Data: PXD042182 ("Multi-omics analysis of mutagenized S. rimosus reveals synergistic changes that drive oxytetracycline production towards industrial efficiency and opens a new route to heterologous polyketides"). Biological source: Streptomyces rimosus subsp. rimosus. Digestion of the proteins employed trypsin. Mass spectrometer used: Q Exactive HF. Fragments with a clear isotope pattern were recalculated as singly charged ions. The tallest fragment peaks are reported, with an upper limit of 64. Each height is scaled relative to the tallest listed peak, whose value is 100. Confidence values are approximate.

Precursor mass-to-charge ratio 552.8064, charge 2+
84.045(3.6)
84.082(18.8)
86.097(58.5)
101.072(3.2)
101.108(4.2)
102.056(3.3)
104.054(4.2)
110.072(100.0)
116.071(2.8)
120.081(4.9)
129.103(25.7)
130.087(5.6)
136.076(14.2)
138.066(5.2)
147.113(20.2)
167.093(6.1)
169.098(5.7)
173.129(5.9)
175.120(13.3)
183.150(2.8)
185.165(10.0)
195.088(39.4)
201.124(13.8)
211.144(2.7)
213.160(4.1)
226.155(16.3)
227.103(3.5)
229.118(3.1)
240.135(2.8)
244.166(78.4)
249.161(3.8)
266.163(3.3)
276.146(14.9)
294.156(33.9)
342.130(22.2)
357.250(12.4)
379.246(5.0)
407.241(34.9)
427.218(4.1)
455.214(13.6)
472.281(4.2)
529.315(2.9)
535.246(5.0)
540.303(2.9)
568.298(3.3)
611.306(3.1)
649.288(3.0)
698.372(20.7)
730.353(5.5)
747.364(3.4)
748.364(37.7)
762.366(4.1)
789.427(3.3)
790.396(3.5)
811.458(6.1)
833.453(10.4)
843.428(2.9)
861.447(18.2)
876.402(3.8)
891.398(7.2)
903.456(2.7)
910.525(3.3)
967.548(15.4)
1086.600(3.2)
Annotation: 84.045 -> immonium E-H2O; 84.082 -> immonium K-NH3; 86.097 -> immonium L/I; 101.108 -> immonium K; 102.056 -> immonium E; 110.072 -> immonium H; 129.103 -> y1-H2O+; 130.087 -> y1-NH3+; 147.113 -> y1+; 167.093 -> a2+; 183.150 -> int. LP-CO; 185.165 -> int. VL-CO; 195.088 -> b2+; 201.124 -> int. DL-CO; 211.144 -> int. LP; 213.160 -> int. VL; 226.155 -> y2-H2O+; 227.103 -> int. PE; 229.118 -> int. DL; 244.166 -> y2+; 266.163 -> a3+; 276.146 -> b3-H2O+; 294.156 -> b3+; 342.130 -> int. PED; 357.250 -> y3+; 379.246 -> a4+; 407.241 -> b4+; 455.214 -> int. LPED; 472.281 -> y4+; 698.372 -> y6+; 730.353 -> b7-H2O+; 748.364 -> b7+; 811.458 -> y7+; 833.453 -> a8+; 861.447 -> b8+; 910.525 -> y8+; 967.548 -> y9+
Likeliest peptide: HGVLPEDLPK
Est. probability: 99%
Precursor mass error: +0.7 ppm
Intensity explained: 85%
Backbone bonds with an ion: 8 of 9
Protein: Alanine racemase (SRIMR7_19595, A0ABY3Z3F9)
Protein's organism: Streptomyces rimosus
Residues whose order the peaks leave open: P5-E6